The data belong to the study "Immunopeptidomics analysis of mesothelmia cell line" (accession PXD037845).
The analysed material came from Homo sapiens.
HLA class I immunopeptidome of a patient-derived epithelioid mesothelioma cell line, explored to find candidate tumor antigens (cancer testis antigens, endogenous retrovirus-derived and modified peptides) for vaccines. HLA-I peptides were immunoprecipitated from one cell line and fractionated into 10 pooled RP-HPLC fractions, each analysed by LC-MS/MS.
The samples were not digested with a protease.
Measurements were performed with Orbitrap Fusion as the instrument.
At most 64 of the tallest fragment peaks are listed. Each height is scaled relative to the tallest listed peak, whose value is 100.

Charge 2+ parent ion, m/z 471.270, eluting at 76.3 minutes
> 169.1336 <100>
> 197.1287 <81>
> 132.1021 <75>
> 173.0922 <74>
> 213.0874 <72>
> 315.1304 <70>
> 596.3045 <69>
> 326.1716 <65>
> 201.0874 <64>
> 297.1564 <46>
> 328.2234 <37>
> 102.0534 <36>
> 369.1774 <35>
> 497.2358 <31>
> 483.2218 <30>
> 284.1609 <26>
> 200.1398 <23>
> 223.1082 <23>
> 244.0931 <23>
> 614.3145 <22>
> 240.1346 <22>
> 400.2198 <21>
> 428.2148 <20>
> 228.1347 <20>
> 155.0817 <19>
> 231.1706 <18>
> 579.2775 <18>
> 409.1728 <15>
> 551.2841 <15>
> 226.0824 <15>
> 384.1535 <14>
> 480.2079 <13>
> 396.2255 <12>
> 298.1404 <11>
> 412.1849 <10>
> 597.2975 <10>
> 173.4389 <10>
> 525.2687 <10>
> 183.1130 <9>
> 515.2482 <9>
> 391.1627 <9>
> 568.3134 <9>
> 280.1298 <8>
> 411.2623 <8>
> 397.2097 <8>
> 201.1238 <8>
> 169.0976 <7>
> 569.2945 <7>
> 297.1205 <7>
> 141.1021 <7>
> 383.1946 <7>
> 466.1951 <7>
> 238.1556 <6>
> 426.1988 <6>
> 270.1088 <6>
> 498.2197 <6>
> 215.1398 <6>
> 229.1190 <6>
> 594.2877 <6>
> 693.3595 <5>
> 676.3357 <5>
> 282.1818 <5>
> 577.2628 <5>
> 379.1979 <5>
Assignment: AENLSVPVI 99%
Calculated monoisotopic mass: 940.5229 Da; Intensity explained: 38%; Backbone bonds with an ion: 7 of 8; Organism: Homo sapiens; Precursor neutral mass: 940.525 Da
Ions assigned: 132.1021 -> y1 +I; 231.1706 -> y2 +V; 328.2234 -> y3 +P; 201.0874 -> b2 +AE; 315.1304 -> b3 +N; 428.2148 -> b4 +L; 515.2482 -> b5 +S; 614.3145 -> b6 +V; 297.1205 -> b3-H2O; 497.2358 -> b5-H2O; 498.2197 -> b5-NH3; 596.3045 -> b6-H2O; 693.3595 -> b7-H2O; 173.0922 -> a2; 400.2198 -> a4; 284.1609 -> internal SVP